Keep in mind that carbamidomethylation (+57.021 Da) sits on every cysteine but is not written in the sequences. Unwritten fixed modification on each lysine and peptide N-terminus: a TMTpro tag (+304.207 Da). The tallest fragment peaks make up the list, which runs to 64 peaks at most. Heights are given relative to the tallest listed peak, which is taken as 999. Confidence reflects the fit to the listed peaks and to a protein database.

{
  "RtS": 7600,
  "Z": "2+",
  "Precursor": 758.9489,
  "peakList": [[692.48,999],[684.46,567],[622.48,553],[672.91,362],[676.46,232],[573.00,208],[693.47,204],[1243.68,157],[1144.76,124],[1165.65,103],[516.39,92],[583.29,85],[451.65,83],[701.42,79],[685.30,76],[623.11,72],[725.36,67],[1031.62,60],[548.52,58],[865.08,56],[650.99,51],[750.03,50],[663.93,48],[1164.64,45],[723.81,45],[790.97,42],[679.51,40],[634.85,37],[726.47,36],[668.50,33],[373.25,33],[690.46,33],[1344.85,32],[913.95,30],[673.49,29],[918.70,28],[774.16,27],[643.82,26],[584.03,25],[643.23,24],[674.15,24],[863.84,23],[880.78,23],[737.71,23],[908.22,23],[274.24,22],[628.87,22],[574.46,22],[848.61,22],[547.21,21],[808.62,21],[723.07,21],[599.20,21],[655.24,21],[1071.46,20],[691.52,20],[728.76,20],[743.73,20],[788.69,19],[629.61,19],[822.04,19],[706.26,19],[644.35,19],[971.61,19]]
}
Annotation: 1243.68 [b(9)] | 1144.76 [b(8)] | 1031.62 [b(7)] | 750.03 [p-H2O++] | 373.25 [y(4)] | 1344.85 [b(10)] | 918.70 [b(6)] | 274.24 [y(3)]
Sequences that fit:
1. QLDSGLLLVTGP (90%)
Mods: only the fixed ones
Formula: C62[13C]7H118N14[15N]2O21
Calculated mass: 1515.8833 Da
Precursor mass error: -0.0 ppm
Matched intensity: 9%
Backbone bonds with an ion: 5 of 11
Protein: Large ribosomal subunit protein eL6 (Rpl6, P47911)
Residues: 175-186
Taxon: Mus musculus
Neutral mass: 1515.883 Da
Cleavage: one end was not made by the enzyme

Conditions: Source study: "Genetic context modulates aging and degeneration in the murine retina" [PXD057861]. Sample species: Mus musculus. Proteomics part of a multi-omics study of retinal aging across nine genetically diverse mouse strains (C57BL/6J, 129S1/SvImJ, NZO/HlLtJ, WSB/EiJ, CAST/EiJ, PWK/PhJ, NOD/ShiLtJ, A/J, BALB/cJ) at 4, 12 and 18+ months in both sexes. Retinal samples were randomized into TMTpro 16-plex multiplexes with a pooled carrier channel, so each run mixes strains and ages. Sample details: material: retina; mixed conditions: nine mouse strains at 4, 12 and 18 months, both sexes, plus pooled carrier channel. The proteins underwent trypsin digestion. Fragmentation was carried out by CID, with Orbitrap Eclipse as the instrument. Low-resolution MS/MS; allow 0.5 m/z on fragment masses.